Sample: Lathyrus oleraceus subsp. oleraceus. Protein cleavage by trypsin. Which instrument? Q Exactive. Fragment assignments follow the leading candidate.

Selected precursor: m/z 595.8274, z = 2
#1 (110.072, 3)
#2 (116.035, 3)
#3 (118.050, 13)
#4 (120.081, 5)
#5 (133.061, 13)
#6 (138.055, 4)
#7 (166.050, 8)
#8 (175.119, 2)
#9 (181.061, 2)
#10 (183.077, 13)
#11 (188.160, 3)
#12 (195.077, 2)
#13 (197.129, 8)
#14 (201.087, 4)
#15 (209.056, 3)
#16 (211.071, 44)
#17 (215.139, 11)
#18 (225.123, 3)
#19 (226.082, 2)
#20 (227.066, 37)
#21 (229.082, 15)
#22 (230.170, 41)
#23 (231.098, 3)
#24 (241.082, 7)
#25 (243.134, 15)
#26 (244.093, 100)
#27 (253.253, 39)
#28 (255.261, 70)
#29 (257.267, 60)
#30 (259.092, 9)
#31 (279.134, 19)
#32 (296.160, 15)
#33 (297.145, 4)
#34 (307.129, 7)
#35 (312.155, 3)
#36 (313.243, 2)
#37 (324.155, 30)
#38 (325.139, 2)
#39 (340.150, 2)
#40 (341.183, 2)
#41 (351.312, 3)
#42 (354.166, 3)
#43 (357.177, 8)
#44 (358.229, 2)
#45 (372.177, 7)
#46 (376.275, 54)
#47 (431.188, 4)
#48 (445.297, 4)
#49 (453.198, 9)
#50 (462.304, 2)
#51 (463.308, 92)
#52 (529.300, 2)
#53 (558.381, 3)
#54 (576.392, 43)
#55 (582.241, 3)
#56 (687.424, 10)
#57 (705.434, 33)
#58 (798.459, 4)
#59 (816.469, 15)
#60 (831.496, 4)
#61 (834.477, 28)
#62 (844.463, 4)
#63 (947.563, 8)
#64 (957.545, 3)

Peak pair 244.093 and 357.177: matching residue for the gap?
Here the gap is 113.084, a match for leucine or isoleucine (L/I) with its residue mass of 113.084.

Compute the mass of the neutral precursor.
It is 1189.640 Da, since (m/z − 1.00728) × 2 gives that value.

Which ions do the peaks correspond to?
376.275 y1, 463.308 y2, 576.392 y3, 705.434 y4, 834.477 y5, 947.563 y6, 244.093 b2, 357.177 b3, 445.297 y2-H2O, 558.381 y3-H2O, 687.424 y4-H2O, 816.469 y5-H2O, 226.082 b2-H2O, 227.066 b2-NH3, 340.150 b3-NH3, 215.139 internal IE-CO, 225.123 internal IE-H2O, 231.098 internal EE-CO, 241.082 internal EE-H2O, 243.134 internal IE, 259.092 internal EE, 354.166 internal IEE-H2O, 372.177 internal IEE, 230.170 cleaved tag

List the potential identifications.
DQIEELSK(+229.16)
Match confidence: 0.99
Not ruled out: nothing close

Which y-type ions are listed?
y1, y2, y3, y4, y5 and y6.